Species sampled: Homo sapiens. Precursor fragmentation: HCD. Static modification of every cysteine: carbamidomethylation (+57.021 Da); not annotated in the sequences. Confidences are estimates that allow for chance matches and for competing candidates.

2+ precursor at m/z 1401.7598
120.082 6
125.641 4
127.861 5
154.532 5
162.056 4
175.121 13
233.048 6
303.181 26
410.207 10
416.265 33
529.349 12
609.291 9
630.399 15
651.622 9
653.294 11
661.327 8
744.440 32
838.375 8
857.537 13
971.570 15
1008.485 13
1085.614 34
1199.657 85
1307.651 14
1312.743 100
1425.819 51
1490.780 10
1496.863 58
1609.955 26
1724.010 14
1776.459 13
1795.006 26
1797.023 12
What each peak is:
* 175.121 = y1 +R
* 303.181 = y2 +Q
* 416.265 = y3 +I
* 529.349 = y4 +L
* 630.399 = y5 +T
* 744.440 = y6 +N
* 857.537 = y7 +L
* 971.570 = y8 +N
* 1085.614 = y9 +N
* 1199.657 = y10 +N
* 1312.743 = y11 +L
* 1425.819 = y12 +I
* 1496.863 = y13 +A
* 1609.955 = y14 +I
* 1724.010 = y15 +N
* 1795.006 = y16 +A
* 653.294 = b6
* 838.375 = b8 +QG
* 1008.485 = b10 +GL
* 1490.780 = b15
* 120.082 = F immonium
Best match: AFSFEAQGGLANIAILNNNLNTLIQR
P(correct): 0.99
Other contenders: none in contention
Formula: C124H200N36O38
Calculated mass: 2801.4824 Da
Error: +8.1 ppm
Matched intensity: 86%
Observed mass: 2801.505 Da